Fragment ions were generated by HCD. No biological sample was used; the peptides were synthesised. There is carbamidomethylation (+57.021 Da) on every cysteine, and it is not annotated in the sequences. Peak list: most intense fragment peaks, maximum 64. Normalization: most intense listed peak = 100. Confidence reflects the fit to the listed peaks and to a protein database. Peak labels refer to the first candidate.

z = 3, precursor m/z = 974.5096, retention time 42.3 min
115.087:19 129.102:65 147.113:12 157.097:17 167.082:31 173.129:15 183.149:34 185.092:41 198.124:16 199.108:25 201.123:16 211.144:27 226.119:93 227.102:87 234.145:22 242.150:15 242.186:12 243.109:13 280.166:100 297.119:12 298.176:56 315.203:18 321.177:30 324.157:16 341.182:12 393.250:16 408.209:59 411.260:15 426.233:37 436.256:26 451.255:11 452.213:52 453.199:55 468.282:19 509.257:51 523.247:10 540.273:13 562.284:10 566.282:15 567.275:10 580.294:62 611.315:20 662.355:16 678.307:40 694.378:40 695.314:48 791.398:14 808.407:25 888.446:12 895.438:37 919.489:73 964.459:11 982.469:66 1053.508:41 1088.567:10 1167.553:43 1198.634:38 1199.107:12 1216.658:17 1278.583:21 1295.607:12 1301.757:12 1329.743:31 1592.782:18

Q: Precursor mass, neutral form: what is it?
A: 2920.507 Da = 3 × (m/z − 1.00728).

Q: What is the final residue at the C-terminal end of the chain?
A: Lysine, i.e. K.

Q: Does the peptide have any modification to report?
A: No, none to report.

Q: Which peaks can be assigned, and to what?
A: 280.166 = int PLS-H2O, 226.119 = int PQ, 227.102 = int PE, 919.489 = b8+, 982.469 = y10+, 129.102 = y1-H2O+, 580.294 = y6+, 408.209 = y4+, 298.176 = int PLS, 453.199 = int PEPE, 452.213 = int PEPQ, 509.257 = y5+, 1167.553 = y12+, 185.092 = int PS, 1053.508 = y11+, 694.378 = b6+, 678.307 = int PEPEPQ, 426.233 = int QPLS, 895.438 = y9+, 183.149 = int LP-CO, 1329.743 = b12+, 167.082 = int PS-H2O, 321.177 = y3+, 211.144 = int LP, 436.256 = int PQPL, 808.407 = y8+, 199.108 = int PE-CO, 234.145 = y2+, 1278.583 = y13-NH3+, 611.315 = int PSLQNA, 468.282 = b4+, 1592.782 = y16+, 157.097 = int PS-CO, 1216.658 = b11+, 324.157 = int PEP, 662.355 = int PEPQPL, 201.123 = int LS, 198.124 = int PQ-CO, 173.129 = int LS-CO, 242.150 = int LQ, 411.260 = int PLSL, 243.109 = int QN, 242.186 = b2+, 1295.607 = y13+, 888.446 = y18-NH3++, 147.113 = y1+, 451.255 = b4-NH3+, 964.459 = y10-H2O+, 562.284 = y6-H2O+

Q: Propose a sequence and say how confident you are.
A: KLPEPEPQPLSLPSLQNASSLDATSSSK
Estimated confidence: firm
Other contenders: none close

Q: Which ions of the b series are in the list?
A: b2, b4, b6, b8, b11 and b12.

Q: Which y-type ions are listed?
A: y1, y2, y3, y4, y5, y6, y8, y9, y10, y11, y12, y13 and y16.